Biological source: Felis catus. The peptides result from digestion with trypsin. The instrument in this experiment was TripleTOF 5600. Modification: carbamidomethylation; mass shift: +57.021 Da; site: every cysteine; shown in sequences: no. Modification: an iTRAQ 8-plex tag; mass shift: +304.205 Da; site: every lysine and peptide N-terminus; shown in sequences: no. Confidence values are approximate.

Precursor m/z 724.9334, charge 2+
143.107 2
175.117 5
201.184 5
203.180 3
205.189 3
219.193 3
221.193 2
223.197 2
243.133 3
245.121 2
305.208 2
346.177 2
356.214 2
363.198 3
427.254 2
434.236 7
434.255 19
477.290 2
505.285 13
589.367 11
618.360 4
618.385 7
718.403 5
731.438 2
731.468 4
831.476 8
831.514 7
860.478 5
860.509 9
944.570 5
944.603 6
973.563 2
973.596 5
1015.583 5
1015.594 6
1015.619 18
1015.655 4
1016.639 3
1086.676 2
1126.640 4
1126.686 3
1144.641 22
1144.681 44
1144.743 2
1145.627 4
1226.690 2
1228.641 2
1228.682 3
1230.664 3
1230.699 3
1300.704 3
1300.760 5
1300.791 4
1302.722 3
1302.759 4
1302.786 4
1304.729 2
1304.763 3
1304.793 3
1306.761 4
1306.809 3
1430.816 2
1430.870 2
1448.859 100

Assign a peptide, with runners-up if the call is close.
EAILELITSR
Confidence in the match: 99%

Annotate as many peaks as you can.
175.117 y1+ | 363.198 y3+ | 589.367 y5+ | 718.403 y6+ | 944.570 y8+ | 1015.619 y9+ | 434.255 b1+ | 505.285 b2+ | 618.385 b3+ | 731.468 b4+ | 860.509 b5+ | 973.596 b6+ | 1086.676 b7+ | 245.121 y2-NH3+ | 346.177 y3-NH3+ | 477.290 a2+ | 1448.859 p+ | 427.254 int AILE

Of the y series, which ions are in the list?
y1, y3, y5, y6, y8 and y9.